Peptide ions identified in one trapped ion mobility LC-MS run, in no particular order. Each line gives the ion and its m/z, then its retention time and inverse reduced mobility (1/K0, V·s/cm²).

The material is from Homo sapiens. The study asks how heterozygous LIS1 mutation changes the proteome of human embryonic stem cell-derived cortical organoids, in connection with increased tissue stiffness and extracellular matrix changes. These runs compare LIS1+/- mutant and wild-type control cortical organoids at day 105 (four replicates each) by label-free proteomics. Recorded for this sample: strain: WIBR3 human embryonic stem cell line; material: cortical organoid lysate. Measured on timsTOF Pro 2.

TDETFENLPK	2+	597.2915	34.5	0.874
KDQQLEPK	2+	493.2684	3.6	0.825
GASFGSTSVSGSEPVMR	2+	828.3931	37.6	1.011
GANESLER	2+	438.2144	5.2	0.737
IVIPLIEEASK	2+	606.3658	63.0	0.883
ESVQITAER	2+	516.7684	17.0	0.806
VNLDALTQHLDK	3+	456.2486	46.0	0.745
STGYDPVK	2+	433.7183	11.7	0.747
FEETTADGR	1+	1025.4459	9.3	1.353
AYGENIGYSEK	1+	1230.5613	22.0	1.508
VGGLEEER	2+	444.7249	10.9	0.761
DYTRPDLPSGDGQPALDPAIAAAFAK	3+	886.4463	68.9	0.958
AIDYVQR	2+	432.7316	15.7	0.753
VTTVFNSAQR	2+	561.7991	21.5	0.832
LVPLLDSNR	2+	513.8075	44.2	0.837
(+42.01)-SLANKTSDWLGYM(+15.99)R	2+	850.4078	50.2	1.067
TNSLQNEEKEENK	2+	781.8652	4.2	0.976
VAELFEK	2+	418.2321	26.7	0.732
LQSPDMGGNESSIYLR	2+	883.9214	47.3	1.052
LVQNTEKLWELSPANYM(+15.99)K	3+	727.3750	39.3	0.897
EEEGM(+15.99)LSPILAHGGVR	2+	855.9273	39.4	1.023
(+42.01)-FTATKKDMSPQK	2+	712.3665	49.9	0.953
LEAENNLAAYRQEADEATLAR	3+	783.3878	47.6	0.901
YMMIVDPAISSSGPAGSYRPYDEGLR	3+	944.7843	64.5	0.942
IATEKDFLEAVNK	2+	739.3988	43.7	0.952
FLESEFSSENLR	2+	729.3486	49.7	0.962
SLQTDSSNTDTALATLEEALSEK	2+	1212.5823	80.5	1.238
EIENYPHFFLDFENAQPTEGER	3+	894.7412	70.3	0.930
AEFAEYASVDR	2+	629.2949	35.2	0.885
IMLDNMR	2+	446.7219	30.0	0.779
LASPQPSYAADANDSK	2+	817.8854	23.7	1.003
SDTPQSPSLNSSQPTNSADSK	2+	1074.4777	22.8	1.120
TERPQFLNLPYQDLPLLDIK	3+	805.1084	89.4	0.905
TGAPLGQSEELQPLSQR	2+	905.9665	44.6	1.065
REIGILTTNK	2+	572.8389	20.8	0.855
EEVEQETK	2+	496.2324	3.7	0.811
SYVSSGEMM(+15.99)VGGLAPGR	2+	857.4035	45.7	1.013
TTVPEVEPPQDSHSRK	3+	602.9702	17.1	0.824
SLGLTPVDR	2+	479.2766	31.7	0.786
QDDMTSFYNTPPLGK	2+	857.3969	54.1	1.025
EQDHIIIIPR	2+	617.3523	38.3	0.894
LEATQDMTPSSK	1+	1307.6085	19.0	1.537
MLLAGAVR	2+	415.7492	32.9	0.769
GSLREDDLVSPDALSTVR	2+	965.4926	51.2	1.106
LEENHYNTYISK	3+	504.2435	21.7	0.753
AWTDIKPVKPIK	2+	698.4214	33.2	0.956
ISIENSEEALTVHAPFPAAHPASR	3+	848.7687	53.4	0.984
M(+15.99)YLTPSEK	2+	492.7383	14.2	0.800
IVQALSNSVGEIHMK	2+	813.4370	43.3	1.031
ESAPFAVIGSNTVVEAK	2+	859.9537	56.6	1.047
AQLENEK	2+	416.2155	2.2	0.738
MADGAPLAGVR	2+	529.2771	29.0	0.807
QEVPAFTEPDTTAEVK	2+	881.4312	45.2	1.057
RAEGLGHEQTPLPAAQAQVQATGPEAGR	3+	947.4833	37.3	0.959
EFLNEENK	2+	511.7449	16.9	0.830
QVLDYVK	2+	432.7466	29.2	0.782
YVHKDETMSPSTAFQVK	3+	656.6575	34.9	0.847
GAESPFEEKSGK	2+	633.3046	9.8	0.893
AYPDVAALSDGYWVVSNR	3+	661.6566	70.8	0.878
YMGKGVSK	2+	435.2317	3.6	0.775
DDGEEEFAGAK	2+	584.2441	20.3	0.845
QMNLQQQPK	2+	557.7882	12.0	0.884
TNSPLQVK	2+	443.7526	14.7	0.759
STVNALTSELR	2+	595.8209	40.1	0.863
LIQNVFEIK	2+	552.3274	54.2	0.892
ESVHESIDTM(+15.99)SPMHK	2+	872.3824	17.3	1.028
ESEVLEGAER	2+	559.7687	17.2	0.845